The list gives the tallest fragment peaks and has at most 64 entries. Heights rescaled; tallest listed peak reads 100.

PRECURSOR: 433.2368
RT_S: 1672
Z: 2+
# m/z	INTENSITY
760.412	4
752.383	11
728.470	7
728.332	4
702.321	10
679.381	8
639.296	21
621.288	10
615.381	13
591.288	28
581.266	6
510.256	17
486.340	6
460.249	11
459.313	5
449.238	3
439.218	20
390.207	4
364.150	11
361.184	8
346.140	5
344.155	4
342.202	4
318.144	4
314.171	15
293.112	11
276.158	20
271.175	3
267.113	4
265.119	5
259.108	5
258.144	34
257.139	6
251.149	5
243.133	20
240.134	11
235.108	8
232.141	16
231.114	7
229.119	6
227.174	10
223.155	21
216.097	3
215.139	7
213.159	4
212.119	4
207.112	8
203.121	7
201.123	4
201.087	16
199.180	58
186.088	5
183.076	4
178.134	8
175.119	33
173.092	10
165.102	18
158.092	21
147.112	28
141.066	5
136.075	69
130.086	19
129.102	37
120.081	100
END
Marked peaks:
* 129.102 = y1-H2O
* 130.086 = y1-NH3
* 136.075 = Y immonium
* 147.112 = y1
* 199.180 = a2
* 227.174 = b2
* 258.144 = y2-H2O
* 276.158 = y2
* 314.171 = int LEA
* 346.140 = int EAY-H2O
* 364.150 = int EAY
* 439.218 = y3
* 510.256 = y4
* 621.288 = y5-H2O
* 639.296 = y5
* 752.383 = y6
Sequence: LLEAYEK, 0.99
Chemical formula: C40H64N8O13; Theoretical neutral mass: 864.4593 Da; Mass error: -0.3 ppm; Intensity explained: 43%; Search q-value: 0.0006; From protein: Secreted 5'-nucleotidase (PMI0047, B4F2Y3)

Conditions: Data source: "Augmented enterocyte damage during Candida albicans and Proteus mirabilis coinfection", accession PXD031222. The study covers Candida albicans and Proteus mirabilis HI4320. Experimental condition: strain: HI4320; medium: KBM cell culture medium; treatment: none (unconditioned medium); time: 5 h. Protease for the digest: trypsin. The peptides were measured on Q Exactive HF.